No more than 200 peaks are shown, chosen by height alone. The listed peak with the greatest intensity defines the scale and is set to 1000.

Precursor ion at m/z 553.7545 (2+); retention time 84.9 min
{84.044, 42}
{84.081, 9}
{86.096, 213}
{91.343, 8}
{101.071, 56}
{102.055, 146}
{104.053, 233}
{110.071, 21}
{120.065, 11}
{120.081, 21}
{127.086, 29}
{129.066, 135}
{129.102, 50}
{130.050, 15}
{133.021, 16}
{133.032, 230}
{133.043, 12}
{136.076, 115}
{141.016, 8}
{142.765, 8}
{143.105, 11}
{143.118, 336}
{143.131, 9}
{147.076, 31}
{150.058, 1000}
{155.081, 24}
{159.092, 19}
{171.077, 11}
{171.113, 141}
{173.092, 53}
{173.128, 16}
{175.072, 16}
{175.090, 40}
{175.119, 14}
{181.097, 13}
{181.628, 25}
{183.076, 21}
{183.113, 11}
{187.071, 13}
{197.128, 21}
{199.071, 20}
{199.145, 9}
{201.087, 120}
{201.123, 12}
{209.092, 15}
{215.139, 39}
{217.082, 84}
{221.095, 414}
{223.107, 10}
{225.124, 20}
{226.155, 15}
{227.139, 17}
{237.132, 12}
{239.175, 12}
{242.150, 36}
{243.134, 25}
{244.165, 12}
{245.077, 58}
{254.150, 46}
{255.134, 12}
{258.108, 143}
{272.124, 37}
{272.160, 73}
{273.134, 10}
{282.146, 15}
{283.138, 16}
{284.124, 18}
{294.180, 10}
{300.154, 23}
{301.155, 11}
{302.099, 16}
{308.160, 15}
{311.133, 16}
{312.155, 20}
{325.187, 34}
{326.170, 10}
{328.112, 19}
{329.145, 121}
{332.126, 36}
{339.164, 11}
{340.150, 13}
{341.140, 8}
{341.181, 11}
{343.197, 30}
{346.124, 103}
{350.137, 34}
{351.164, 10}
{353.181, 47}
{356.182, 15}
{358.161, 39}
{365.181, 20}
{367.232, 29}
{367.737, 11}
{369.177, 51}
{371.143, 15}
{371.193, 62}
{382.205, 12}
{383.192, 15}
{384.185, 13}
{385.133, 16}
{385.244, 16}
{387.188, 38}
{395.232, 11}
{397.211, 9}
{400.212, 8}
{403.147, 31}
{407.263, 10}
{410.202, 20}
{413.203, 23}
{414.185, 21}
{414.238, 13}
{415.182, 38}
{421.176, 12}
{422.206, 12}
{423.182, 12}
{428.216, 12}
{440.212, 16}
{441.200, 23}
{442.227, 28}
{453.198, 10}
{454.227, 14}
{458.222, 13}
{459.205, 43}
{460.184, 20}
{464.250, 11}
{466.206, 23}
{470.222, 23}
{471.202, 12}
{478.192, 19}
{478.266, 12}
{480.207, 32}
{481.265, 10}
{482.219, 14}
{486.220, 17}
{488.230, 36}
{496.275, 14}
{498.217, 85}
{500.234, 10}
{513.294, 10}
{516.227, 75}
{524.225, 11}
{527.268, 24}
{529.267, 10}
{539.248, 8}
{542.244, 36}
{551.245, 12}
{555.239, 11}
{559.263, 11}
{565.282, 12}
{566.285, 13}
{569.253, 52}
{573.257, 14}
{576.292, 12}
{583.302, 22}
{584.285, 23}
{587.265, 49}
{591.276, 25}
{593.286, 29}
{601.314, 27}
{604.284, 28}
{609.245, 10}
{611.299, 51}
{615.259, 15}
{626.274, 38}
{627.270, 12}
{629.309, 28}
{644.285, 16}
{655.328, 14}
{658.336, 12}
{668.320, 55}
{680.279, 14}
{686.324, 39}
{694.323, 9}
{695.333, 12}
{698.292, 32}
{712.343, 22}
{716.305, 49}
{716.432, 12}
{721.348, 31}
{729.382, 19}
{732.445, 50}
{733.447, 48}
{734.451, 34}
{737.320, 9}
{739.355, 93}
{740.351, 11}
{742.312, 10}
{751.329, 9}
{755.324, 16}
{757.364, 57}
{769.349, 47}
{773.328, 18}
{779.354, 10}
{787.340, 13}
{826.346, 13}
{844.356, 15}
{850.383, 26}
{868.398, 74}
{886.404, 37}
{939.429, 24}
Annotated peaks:
84.044  imm. E-H2O
86.096  imm. L/I
101.071  internal-GA-CO
102.055  imm. E
104.053  imm. M
129.066  internal-GA
143.118  a2
150.058  y1
171.113  b2
173.092  internal-AE-CO
183.076  internal-AE-H2O
197.128  internal-LT-H2O
199.071  internal-TD-H2O
201.087  internal-AE
215.139  internal-LT
217.082  internal-TD
221.095  y2
225.124  internal-EL-H2O
242.150  internal-LGA
243.134  internal-EL
244.165  a3
245.077  internal-DE
254.150  b3-H2O
258.108  internal-GAE
272.124  internal-AEA
272.160  b3
300.154  internal-ELG
328.112  internal-TDE-H2O
329.145  internal-GAEA
332.126  y3-H2O
340.150  internal-DEL-H2O
346.124  internal-TDE
350.137  y3
358.161  internal-DEL
369.177  b4-H2O
371.193  internal-ELGA
387.188  b4
415.182  internal-DELG
421.176  y4
459.205  internal-LTDE
460.184  y5-H2O
478.192  y5
488.230  a5
498.217  b5-H2O
516.227  b5
573.257  y6-H2O
591.276  y6
601.314  a6
611.299  b6-H2O
629.309  b6
658.336  a7
668.320  b7-H2O
686.324  b7
739.355  b8-H2O
757.364  b8
868.398  b9-H2O
886.404  b9
939.429  b10-H2O
Putative IDs:
* GLTDELGAEAM	very strong, 99%
Modifications: none
Molecular formula: C45H75N11O19S
Backbone bonds with an ion: 9 of 10
Observed mass: 1105.494 Da
Termini: one end was not made by the enzyme
Residues whose order the peaks leave open: G1-L2

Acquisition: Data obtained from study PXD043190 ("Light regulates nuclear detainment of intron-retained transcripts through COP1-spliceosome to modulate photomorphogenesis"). Species sampled: Arabidopsis thaliana. Sample conditions: genotype: DCS2 overexpression (YFP tag); treatment: immunoprecipitation bait DCS2 (YFP tag). Cleaved with trypsin. Spectra from Orbitrap Fusion, fragmentation method HCD.